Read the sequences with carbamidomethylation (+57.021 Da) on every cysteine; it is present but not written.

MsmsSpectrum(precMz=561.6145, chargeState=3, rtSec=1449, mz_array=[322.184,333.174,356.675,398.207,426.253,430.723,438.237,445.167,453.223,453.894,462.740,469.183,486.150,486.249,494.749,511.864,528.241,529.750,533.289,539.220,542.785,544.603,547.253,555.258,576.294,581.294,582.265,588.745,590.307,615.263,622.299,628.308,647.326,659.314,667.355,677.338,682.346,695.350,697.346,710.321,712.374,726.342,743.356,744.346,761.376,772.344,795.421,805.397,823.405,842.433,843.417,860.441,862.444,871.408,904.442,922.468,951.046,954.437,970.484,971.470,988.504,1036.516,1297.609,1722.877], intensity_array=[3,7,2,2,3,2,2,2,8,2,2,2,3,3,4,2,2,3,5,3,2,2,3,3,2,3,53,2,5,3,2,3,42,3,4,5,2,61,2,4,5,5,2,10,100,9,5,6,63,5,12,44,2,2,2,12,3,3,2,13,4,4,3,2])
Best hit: AHLMEIQVNGGSIADK 0.99
Elemental formula: C71H119N21O24S; Theoretical neutral mass: 1681.8458 Da; Intensity explained: 82%; Bonds covered: 10 of 15; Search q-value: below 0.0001; Protein match: Large ribosomal subunit protein uL3 (PDIGIT_LOCUS4578, A0A9W4XGY6); Position in protein: 177-192; Organism: Periconia digitata; Observed mass: 1681.822 Da; Residues the ladder does not order: A1-L3, S12-I13, A14-K16
Peaks accounted for:
| m/z | ion |
|---|---|
| 333.174 | y3 |
| 533.289 | y5 |
| 590.307 | y6 |
| 647.326 | y7 |
| 761.376 | y8 |
| 860.441 | y9 |
| 430.723 | y9²⁺ |
| 988.504 | y10 |
| 494.749 | y10²⁺ |
| 322.184 | b3 |
| 453.223 | b4 |
| 582.265 | b5 |
| 695.350 | b6 |
| 823.405 | b7 |
| 922.468 | b8 |
| 1036.516 | b9 |
| 743.356 | y8-H2O |
| 744.346 | y8-NH3 |
| 842.433 | y9-H2O |
| 843.417 | y9-NH3 |
| 970.484 | y10-H2O |
| 971.470 | y10-NH3 |
| 542.785 | y11-NH3²⁺ |
| 677.338 | b6-H2O |
| 805.397 | b7-H2O |
| 667.355 | a6 |

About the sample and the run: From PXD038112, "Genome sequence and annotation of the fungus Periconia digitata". Sample from Periconia digitata. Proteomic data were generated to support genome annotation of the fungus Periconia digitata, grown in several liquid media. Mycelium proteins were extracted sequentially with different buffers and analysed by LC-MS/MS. Recorded for this sample: strain: Y3 (CNCM I-4278); material: mycelium. Digestion: trypsin. Acquired on timsTOF Pro.